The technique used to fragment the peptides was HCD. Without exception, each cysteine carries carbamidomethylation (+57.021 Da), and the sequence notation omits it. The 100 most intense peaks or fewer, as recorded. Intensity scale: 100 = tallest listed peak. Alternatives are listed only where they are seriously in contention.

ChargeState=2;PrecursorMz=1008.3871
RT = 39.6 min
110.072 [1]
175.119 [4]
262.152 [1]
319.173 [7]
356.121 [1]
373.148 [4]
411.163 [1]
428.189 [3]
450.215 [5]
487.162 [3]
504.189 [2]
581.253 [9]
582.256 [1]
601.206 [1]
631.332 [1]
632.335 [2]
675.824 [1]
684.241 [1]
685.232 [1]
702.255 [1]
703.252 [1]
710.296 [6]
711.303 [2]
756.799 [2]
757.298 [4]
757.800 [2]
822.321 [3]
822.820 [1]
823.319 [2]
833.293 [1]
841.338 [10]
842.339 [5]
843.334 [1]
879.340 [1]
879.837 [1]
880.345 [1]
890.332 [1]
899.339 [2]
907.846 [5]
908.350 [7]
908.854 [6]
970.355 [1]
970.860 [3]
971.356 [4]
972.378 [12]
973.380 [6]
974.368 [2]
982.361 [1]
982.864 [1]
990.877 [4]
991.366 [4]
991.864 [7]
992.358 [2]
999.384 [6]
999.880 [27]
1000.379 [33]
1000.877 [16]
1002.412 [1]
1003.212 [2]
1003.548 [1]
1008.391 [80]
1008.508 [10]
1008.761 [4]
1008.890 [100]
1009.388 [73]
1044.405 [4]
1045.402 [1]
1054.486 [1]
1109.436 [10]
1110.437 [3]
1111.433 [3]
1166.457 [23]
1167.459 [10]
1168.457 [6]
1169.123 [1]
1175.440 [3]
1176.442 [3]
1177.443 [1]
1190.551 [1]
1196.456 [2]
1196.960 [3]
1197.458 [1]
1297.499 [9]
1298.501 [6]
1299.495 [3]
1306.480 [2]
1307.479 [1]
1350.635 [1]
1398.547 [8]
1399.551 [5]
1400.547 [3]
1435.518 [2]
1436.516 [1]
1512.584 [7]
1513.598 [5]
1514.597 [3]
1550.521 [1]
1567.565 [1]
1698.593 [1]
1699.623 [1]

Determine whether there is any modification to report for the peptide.
No, none.

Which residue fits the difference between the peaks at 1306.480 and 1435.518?
The spacing comes out at 129.038. That corresponds to glutamate (E), residue mass 129.043.

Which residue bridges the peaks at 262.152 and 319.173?
Spacing 57.021 -> glycine (G), residue mass 57.021.

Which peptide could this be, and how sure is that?
SNGNMNTMGHMMEMMGSR
Certainty: 0.99

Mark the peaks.
  110.072 immonium H
  175.119 y1
  262.152 y2
  319.173 y3
  356.121 b4-17
  373.148 b4
  450.215 y4
  487.162 b5-17
  504.189 b5
  581.253 y5
  582.256 y5 13C
  601.206 b6-17
  702.255 b7-17
  710.296 y6
  711.303 y6 13C
  756.799 y13^2
  822.321 y14^2
  822.820 y14^2 13C
  823.319 y14^2 13C2
  833.293 b8-17
  841.338 y7
  842.339 y7 13C
  879.340 y15^2
  879.837 y15^2 13C
  880.345 y15^2 13C2
  899.339 y16-17^2
  907.846 y16^2
  908.350 y16^2 13C
  908.854 y16^2 13C2
  972.378 y8
  973.380 y8 13C
  999.384 precursor-18^2
  999.880 precursor-17^2
  1000.379 precursor-17^2 13C
  1000.877 precursor-17^2 13C2
  1008.391 precursor^2
  1008.890 precursor^2 13C
  1009.388 precursor^2 13C2
  1044.405 b10
  1045.402 b10 13C
  1109.436 y9
  1110.437 y9 13C
  1111.433 y9 13C2
  1166.457 y10
  1167.459 y10 13C
  1168.457 y10 13C2
  1175.440 b11
  1176.442 b11 13C
  1177.443 b11 13C2
  1297.499 y11
  1298.501 y11 13C
  1299.495 y11 13C2
  1306.480 b12
  1307.479 b12 13C
  1398.547 y12
  1399.551 y12 13C
  1400.547 y12 13C2
  1435.518 b13
  1436.516 b13 13C
  1512.584 y13
  1513.598 y13 13C
  1514.597 y13 13C2

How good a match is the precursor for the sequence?
Theoretical m/z = 1008.3878, thus error = -0.7 ppm.

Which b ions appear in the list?
b4, b5, b10, b11, b12 and b13.

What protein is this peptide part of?
Cyclic AMP-responsive element-binding protein 5 (CREB5, Q02930), residues 248 to 265.